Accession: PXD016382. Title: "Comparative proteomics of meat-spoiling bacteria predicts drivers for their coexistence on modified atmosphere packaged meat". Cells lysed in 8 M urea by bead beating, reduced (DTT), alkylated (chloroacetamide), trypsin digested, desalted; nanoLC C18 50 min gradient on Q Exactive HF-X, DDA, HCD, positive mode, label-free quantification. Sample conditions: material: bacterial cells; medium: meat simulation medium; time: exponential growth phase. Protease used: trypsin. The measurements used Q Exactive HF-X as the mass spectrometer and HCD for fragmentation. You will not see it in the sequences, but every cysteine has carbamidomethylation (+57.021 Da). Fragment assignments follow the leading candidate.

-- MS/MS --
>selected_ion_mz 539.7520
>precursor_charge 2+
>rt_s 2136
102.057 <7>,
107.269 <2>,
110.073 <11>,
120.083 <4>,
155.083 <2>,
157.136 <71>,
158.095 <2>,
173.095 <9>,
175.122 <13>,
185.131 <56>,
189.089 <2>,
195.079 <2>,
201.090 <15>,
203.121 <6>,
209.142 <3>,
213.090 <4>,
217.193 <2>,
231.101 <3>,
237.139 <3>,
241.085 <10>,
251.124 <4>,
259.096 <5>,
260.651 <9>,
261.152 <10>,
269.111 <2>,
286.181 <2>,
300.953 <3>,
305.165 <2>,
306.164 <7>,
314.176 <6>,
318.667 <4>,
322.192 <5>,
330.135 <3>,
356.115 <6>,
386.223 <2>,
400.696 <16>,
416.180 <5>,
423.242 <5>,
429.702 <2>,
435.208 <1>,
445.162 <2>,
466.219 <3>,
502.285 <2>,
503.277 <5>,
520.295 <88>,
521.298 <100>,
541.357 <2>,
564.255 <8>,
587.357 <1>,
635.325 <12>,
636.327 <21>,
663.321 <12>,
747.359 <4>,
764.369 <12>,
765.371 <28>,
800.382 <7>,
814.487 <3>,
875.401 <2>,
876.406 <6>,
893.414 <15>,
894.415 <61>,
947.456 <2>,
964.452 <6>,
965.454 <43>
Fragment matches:
y1: 175.122
y2: 306.164
y3: 435.208
y4: 564.255
y5: 663.321
y6: 800.382
y6++: 400.696
y7++: 466.219
b3: 416.180
y1-NH3: 158.095
a2: 251.124
imm(E): 102.057
imm(H): 110.073
imm(F): 120.083
Proposed sequence: FMHVEEMR [probable, 90%]
Mods: none
Formula: C46H71N13O13S2
Theoretical neutral mass: 1077.4736 Da
Precursor mass error: +14.7 ppm
Share of listed intensity explained: 13%
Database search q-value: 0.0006
Precursor neutral mass: 1077.489 Da
Apparently also in the isolation window: LAEEDPTFR, 2+, precursor 539.27. Ions: b2 185.131, b3 314.176, y2 322.192, y3 423.242, y4 520.295, y5 635.325, y6 764.369, y7 893.414, y8 964.452